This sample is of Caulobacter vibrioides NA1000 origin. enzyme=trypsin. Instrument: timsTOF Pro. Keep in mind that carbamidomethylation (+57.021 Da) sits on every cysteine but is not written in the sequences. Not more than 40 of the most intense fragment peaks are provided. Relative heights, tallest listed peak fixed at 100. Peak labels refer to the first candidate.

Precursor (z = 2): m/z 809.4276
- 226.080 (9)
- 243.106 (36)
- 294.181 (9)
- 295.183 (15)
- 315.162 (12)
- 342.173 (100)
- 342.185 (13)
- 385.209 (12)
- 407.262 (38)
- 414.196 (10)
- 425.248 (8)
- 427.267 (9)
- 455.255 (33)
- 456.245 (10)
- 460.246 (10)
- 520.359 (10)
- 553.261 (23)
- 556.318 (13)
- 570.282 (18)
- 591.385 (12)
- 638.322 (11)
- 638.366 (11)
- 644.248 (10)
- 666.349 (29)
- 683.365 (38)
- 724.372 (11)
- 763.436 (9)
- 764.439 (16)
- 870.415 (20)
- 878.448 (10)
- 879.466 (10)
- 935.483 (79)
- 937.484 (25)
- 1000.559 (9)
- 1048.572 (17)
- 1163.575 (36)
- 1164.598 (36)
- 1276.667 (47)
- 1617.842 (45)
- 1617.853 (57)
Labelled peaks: 342.173 -> b4, 935.483 -> y9, 1276.667 -> y12, 1617.842 -> precursor, 683.365 -> b7, 407.262 -> y3, 1163.575 -> y11, 243.106 -> b3, 455.255 -> b5, 666.349 -> b7-NH3, 553.261 -> b6-NH3, 570.282 -> b6, 1048.572 -> y10, 591.385 -> y5, 520.359 -> y4, 878.448 -> y8, 294.181 -> y2, 226.080 -> b3-NH3, 763.436 -> y7
Ranked matches:
  NAGVIDIGDGDAIIFK, high
Modifications: none | Precursor error: -0.2 ppm | Bonds covered: 11 of 15 | Observed mass: 1616.841 Da | Specificity: one end was not made by the enzyme | Stretches of unproven order: N1-G3, G10-D11, F15-K16